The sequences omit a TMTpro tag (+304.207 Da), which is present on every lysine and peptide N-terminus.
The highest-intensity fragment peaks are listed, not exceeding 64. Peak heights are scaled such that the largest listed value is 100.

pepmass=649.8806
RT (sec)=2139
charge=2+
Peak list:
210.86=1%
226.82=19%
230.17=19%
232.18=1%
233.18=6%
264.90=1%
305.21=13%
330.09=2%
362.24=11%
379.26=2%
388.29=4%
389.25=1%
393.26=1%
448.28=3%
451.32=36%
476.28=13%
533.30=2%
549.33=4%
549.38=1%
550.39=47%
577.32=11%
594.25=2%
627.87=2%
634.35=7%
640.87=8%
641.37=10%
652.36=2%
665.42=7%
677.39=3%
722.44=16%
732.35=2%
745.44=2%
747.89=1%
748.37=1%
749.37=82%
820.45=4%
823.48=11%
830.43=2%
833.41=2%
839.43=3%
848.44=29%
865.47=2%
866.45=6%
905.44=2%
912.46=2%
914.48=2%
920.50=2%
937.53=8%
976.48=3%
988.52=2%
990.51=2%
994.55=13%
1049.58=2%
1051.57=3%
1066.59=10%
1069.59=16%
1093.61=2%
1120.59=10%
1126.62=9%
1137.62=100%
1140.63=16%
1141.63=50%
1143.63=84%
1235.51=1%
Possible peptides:
1. GNTGDVK: 99%
Modifications: only the fixed ones
Intensity explained: 44%
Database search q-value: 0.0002
Neutral mass: 1297.747 Da
Peak assignments: 305.21 intact tag | 362.24 b1 | 448.28 a2 | 451.32 y1 | 476.28 b2 | 549.33 a3 | 550.39 y2 | 577.32 b3 | 634.35 b4 | 640.87 parent-H2O++ | 641.37 parent-NH3++ | 665.42 y3 | 722.44 y4 | 732.35 b5-NH3 | 749.37 b5 | 820.45 a6 | 823.48 y5 | 830.43 b6-H2O | 848.44 b6 | 920.50 y6-NH3 | 937.53 y6

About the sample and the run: Proteolysis was carried out with trypsin. The peptides were measured on Orbitrap Fusion Lumos.